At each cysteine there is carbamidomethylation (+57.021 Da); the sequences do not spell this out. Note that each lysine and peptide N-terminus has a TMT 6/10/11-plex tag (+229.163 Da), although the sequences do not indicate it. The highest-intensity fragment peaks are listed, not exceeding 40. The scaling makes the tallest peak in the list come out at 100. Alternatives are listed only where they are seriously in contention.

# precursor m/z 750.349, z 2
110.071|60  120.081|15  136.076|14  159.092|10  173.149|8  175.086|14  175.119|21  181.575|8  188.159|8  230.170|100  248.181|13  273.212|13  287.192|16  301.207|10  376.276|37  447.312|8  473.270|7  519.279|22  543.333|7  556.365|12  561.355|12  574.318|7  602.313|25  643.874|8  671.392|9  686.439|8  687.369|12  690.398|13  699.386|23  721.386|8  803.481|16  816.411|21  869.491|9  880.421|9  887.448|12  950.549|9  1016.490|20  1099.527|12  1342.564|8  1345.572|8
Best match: GWEFM[+15.9949]WNER [98%]
Molecular formula: C66[13C]4H95N16[15N]O18S
Intensity explained: 31%
Observed mass: 1498.683 Da
Residues the ladder does not order: F4-E8
Fragment ions:
110.071|60(?)  120.081|15(immonium F)  136.076|14(?)  159.092|10(immonium W)  173.149|8(?)  175.086|14(?)  175.119|21(y_1)  181.575|8(?)  188.159|8(?)  230.170|100(tag ion)  248.181|13(?)  273.212|13(?)  287.192|16(b_1)  301.207|10(?)  376.276|37(?)  447.312|8(?)  473.270|7(b_2)  519.279|22(?)  543.333|7(?)  556.365|12(?)  561.355|12(?)  574.318|7(a_3)  602.313|25(b_3)  643.874|8(?)  671.392|9(?)  686.439|8(?)  687.369|12(?)  690.398|13(?)  699.386|23(?)  721.386|8(?)  803.481|16(?)  816.411|21(?)  869.491|9(?)  880.421|9(?)  887.448|12(?)  950.549|9(?)  1016.490|20(?)  1099.527|12(?)  1342.564|8(?)  1345.572|8(?)
Probably mixed in: GMTPAEAEM[+15.9949]HFLENAK, charge 3, m/z 750.71; its peaks: 376.276: y_1; 447.312: y_2; 519.279: b_3; 561.355: y_3; 687.369: b_5; 690.398: y_4; 803.481: y_5; 816.411: b_6; 887.448: b_7; 950.549: y_6; 1016.490: b_8

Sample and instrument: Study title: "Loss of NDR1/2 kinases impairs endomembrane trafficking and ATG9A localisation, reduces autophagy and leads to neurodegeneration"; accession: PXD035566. The origin of the sample is Mus musculus. Sample conditions: strain: C57BL/6J background; material: hippocampus; time: postnatal day 20; extract: total proteome (phospho-enrichment flow-through), high-pH reversed-phase fraction; tmt mix: 5 control and 5 Ndr1/2 double knockout hippocampi; fraction: high-pH fraction 4. Protease used: trypsin. Acquisition: HCD on Orbitrap Eclipse.